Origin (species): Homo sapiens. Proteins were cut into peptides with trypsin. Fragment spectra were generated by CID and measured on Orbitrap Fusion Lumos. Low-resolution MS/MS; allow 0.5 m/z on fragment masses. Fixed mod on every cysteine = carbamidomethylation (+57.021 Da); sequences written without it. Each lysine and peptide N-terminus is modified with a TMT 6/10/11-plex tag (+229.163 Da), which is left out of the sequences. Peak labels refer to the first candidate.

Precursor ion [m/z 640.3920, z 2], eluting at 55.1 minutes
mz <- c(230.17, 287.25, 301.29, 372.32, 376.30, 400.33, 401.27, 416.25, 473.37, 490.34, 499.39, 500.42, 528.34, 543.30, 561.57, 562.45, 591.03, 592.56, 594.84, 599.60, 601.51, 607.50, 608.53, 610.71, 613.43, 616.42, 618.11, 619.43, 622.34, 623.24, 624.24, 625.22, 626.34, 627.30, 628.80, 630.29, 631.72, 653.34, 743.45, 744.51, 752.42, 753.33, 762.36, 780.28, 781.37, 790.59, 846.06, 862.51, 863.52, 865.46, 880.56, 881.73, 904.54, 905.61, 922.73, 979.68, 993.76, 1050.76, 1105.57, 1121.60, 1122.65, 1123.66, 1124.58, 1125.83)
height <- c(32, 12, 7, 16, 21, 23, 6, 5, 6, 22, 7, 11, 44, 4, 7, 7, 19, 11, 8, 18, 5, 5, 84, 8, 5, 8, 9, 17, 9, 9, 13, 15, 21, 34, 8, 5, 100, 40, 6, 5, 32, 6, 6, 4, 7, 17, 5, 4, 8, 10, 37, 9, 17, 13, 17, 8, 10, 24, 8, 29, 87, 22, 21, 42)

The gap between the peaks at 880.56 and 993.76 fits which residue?
The difference is 113.20, which corresponds to leucine or isoleucine (L/I), residue mass 113.08.

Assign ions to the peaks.
631.72  precursor-H2O^2
528.34  b3
653.34  y3
880.56  y5
627.30  b4
752.42  y4
400.33  b2
490.34  y2
376.30  y1
790.59  b5
904.54  b6
372.32  a2
905.61  b6 iso1
287.25  b1
500.42  a3
993.76  y6
881.73  y5 iso1
863.52  y5-NH3
473.37  y2-NH3
753.33  y4 iso1
401.27  b2 iso1
862.51  y5-H2O

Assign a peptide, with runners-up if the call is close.
1) GLQVYNK: firm

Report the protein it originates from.
CD59 glycoprotein (CD59, P13987), residues 57 to 63.

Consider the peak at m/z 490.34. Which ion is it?
At m/z 490.34: y2, corresponding to the last 2 residues (NK), charge 1+.

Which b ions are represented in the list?
b1, b2, b3, b4, b5 and b6.